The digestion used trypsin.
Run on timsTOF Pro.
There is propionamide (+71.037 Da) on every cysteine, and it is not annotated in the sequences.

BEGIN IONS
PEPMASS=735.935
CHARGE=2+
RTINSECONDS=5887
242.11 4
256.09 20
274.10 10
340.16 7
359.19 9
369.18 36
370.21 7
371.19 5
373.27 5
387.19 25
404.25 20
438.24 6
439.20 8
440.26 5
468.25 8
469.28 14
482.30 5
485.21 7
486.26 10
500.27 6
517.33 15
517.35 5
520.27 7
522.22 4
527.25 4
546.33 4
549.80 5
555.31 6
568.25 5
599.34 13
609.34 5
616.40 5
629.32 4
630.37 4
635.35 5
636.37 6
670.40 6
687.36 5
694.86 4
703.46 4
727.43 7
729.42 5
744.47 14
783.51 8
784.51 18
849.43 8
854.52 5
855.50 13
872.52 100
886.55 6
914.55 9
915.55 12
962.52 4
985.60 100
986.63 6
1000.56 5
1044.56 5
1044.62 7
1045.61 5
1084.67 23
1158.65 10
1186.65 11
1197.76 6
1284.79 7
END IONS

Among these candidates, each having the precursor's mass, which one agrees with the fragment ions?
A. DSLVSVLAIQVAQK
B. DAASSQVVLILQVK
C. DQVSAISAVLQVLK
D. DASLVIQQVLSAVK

The answer is D.

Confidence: 0.99
Fragment ions: b3-H2O = 256.09, b3 = 274.10, a4 = 359.19, b4-H2O = 369.18, int(IQQ) = 370.21, b4 = 387.19, y4 = 404.25, b5-H2O = 468.25, int(VIQQ) = 469.28, b5 = 486.26, y5 = 517.33, b6 = 599.34, y6 = 616.40, y7-NH3 = 727.43, y7 = 744.47, y8-H2O = 854.52, y8-NH3 = 855.50, y8 = 872.52, y9 = 985.60, y10 = 1084.67, y11 = 1197.76, y12 = 1284.79